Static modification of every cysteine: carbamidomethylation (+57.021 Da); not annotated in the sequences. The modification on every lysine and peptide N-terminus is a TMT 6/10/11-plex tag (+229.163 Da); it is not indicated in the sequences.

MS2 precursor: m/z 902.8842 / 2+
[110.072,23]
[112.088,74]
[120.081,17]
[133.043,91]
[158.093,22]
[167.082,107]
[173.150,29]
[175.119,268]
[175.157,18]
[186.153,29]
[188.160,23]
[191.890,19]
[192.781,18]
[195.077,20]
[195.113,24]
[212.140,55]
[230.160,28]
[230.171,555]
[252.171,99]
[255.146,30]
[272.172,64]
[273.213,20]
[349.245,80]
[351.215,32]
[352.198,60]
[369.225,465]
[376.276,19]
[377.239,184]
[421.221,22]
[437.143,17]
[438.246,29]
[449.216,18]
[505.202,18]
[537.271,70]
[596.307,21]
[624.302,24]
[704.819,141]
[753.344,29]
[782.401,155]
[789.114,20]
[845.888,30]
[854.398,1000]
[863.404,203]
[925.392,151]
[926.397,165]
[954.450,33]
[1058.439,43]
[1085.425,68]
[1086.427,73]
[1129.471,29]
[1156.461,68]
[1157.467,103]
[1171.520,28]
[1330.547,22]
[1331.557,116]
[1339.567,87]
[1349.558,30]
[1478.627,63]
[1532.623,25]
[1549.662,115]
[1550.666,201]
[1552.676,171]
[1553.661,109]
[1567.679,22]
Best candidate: FCSEGDCAIS(ph)PPR, high, 99%
Calculated mass: 1803.7524 Da
Error: +0.8 ppm
Backbone bonds with an ion: 10 of 12
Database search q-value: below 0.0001
Taxon: Mus musculus
Precursor neutral mass: 1803.754 Da
Matched peaks: {"imm. R-17": 112.088, "imm. F": 120.081, "imm. C(cam)": 133.043, "y1-17": 158.093, "y1": 175.119, "cleaved tag": 230.171, "y2-17": 255.146, "y2": 272.172, "a1": 349.245, "y3-18": 351.215, "y3-17": 352.198, "y3": 369.225, "b1": 377.239, "y4-98": 438.246, "y8-98^2+": 449.216, "b2": 537.271, "a3": 596.307, "b3": 624.302, "b4": 753.344, "y7-98": 782.401, "b6": 925.392, "b6 isotope": 926.397, "y9-98": 954.450, "b7": 1085.425, "b7 isotope": 1086.427, "b8": 1156.461, "y12-98": 1330.547}

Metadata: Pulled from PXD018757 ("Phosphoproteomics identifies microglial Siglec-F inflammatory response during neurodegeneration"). The biological source of the sample is Mus musculus. Sample conditions: method: TMT labelled, phosphopeptide enrichment, LC-MS/MS. Proteolysis was carried out with trypsin. Fragmented using HCD.